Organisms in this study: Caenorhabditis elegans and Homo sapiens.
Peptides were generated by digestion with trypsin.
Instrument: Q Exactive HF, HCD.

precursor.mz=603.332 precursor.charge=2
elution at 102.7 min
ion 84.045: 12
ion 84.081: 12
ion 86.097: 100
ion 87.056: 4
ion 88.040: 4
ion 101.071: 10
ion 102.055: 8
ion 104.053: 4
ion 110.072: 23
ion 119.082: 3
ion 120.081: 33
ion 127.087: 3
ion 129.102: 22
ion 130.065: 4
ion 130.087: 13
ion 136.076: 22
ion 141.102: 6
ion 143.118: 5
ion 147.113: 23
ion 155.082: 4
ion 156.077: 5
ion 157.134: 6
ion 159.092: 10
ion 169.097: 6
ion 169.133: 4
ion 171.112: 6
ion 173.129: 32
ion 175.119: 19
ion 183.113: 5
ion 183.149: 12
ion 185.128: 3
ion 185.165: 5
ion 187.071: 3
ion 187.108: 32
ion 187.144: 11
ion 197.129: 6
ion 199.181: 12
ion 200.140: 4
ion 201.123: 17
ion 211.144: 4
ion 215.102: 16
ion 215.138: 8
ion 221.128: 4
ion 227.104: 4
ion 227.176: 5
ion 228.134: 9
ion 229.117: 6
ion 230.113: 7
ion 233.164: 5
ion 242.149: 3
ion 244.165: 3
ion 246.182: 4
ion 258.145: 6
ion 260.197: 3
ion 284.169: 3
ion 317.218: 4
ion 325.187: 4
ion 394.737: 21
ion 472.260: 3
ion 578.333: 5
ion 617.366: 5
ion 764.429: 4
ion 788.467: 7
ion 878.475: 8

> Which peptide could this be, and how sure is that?
DVINFTQAAVK 0.99

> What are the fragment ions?
147.11 y1, 246.18 y2, 317.22 y3, 617.37 y6, 764.43 y7, 878.48 y8, 215.10 b2, 129.10 y1-18, 130.09 y1-17, 88.04 a1, 187.11 a2, 242.15 internal AAV, 84.05 imm Q-17, 84.08 imm K-17, 86.10 imm L/I, 87.06 imm N, 101.07 imm Q, 120.08 imm F

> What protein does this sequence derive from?
UPF0496 protein (CELE_R09A1.3, O61933, Caenorhabditis elegans), residues 244 to 254.